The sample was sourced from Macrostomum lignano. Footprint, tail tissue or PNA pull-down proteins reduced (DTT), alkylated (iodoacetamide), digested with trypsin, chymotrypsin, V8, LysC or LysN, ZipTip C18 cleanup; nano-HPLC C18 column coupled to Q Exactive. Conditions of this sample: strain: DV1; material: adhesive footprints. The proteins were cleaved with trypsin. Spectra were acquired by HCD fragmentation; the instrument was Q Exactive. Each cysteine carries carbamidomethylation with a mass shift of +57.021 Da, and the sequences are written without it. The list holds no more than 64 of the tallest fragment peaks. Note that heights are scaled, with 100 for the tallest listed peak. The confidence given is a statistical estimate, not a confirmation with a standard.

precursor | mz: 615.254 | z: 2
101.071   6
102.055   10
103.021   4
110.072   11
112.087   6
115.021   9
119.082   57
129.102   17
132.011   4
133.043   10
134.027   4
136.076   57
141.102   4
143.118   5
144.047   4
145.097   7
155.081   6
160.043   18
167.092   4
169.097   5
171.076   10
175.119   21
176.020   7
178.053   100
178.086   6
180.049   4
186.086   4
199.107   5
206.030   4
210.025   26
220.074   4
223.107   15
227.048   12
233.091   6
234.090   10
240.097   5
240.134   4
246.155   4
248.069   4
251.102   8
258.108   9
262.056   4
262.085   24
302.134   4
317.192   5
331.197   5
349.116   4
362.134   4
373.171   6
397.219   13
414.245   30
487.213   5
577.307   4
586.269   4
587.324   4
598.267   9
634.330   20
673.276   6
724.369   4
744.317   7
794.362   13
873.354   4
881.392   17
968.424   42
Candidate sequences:
1. TCSSCGYPAAR, near certain, 99%
Modifications: only the fixed ones | Molecular formula: C48H76N16O18S2 | Calculated monoisotopic mass: 1228.4965 Da | Explained intensity: 38% | Backbone bonds with an ion: 9 of 10
Ion assignments: 112.09 [imm(R-NH3)] | 133.04 [imm(C(cam))] | 136.08 [imm(Y)] | 175.12 [y1+] | 234.09 [a2+] | 240.13 [PAA internal] | 246.16 [y2+] | 262.09 [b2+] | 317.19 [y3+] | 349.12 [b3+] | 397.22 [y4-NH3+] | 414.25 [y4+] | 577.31 [y5+] | 634.33 [y6+] | 794.36 [y7+] | 881.39 [y8+] | 968.42 [y9+]